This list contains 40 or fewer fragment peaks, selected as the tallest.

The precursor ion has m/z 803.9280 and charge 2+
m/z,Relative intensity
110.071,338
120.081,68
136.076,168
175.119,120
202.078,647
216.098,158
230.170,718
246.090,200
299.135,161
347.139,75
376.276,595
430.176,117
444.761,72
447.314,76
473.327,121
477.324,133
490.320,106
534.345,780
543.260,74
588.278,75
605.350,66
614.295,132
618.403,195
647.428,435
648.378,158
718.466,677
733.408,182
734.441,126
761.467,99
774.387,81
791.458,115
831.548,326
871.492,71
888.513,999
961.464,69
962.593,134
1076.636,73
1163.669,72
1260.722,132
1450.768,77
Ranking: {"MNTPSNMLALGTK[TMT6plex]": "secure, 99%"}
PTMs: a TMT 6/10/11-plex tag on K13
Molecular formula: C65[13C]4H120N17[15N]O21S2
Cleavages seen: 11 of 12
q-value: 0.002
Labelled peaks: NT internal (216.098), cleaved tag (230.170), b2 (246.090), PSN internal (299.135), b3 (347.139), y1 (376.276), PSNM internal (430.176), y2 (477.324), y3 (534.345), PSNML internal (543.260), PSNMLA internal (614.295), y4 (647.428), y5 (718.466), y6 (831.548), y7 (962.593), y8 (1076.636), y9 (1163.669), y10 (1260.722)

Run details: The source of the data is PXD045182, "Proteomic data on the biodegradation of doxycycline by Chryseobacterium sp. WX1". The sample was sourced from Chryseobacterium sp. P567. Experimental condition: strain: WX1; material: cells; time: 24 h; medium: doxycycline degradation medium. Digestion protease: trypsin. Recorded with HCD fragmentation (instrument: Orbitrap Exploris 480).